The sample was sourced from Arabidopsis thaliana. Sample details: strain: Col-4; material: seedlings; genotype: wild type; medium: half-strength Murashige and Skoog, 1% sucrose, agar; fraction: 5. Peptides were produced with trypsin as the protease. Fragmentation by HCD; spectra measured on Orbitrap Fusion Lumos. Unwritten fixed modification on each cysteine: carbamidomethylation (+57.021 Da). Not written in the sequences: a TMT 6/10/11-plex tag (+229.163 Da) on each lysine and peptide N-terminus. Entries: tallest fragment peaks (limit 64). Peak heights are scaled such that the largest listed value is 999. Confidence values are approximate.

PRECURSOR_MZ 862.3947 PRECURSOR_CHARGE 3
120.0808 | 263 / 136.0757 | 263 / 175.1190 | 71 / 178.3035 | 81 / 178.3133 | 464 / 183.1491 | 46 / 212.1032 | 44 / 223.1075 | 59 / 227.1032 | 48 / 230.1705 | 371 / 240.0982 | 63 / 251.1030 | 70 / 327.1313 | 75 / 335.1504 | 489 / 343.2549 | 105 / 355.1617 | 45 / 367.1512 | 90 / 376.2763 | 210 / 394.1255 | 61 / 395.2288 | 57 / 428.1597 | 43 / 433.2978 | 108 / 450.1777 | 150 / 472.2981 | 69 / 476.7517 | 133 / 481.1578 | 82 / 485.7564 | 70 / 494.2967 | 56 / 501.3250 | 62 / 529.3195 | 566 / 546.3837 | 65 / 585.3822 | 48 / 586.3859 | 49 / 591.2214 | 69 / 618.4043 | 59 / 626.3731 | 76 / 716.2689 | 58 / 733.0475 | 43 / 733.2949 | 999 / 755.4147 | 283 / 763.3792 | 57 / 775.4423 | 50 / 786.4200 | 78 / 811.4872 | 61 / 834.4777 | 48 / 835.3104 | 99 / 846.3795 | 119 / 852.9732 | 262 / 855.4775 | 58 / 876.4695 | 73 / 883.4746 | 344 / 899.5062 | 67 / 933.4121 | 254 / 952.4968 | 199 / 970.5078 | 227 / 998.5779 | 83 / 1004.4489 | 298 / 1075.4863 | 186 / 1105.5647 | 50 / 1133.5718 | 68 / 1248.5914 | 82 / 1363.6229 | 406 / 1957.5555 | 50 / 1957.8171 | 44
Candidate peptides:
* LGEPEQSYDDFAASLPADDCR (0.99)
Molecular formula: C107[13C]4H166N27[15N]O41S
Monoisotopic mass: 2584.1591 Da
Explained intensity: 69%
Bond coverage: 17 of 20
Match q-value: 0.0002
Fragment annotation:
- y1, 175.12
- y2, 335.15
- y3, 450.18
- y6, 733.29
- y6^2+, 367.15
- y7, 846.38
- y8, 933.41
- y9, 1004.45
- y10, 1075.49
- b1, 343.25
- b3, 529.32
- b4, 626.37
- b5, 755.41
- b6, 883.47
- b7, 970.51
- b8, 1133.57
- b9, 1248.59
- b10, 1363.62
- y6-NH3, 716.27
- b7-H2O, 952.50
- a3, 501.33
- a6, 855.48
- int. SY-CO, 223.11
- int. EP, 227.10
- int. SY, 251.10
- int. PEQ, 355.16
- int. YDD, 394.13
- int. SYDD, 481.16
- immonium F, 120.08
- immonium Y, 136.08
- whole tag, 230.17